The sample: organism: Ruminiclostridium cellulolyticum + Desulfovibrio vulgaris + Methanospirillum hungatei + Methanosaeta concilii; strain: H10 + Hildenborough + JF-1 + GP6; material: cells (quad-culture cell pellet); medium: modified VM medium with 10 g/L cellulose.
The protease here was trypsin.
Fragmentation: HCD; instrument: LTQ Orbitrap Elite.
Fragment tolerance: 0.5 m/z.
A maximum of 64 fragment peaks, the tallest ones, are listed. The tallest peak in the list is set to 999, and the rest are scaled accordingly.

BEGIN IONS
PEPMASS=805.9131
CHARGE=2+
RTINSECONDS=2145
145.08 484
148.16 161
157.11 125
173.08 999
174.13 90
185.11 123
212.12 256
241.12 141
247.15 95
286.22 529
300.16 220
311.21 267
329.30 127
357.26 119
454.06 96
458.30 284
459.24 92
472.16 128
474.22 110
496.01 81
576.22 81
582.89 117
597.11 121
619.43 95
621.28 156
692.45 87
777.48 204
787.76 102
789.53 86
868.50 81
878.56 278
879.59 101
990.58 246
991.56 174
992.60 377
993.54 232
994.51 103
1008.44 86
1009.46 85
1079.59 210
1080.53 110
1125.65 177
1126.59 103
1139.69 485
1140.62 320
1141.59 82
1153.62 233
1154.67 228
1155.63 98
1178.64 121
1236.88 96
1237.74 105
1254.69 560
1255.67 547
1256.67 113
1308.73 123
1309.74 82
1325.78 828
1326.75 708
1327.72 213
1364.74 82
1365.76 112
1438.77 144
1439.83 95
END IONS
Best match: none found
Neutral mass: 1609.812 Da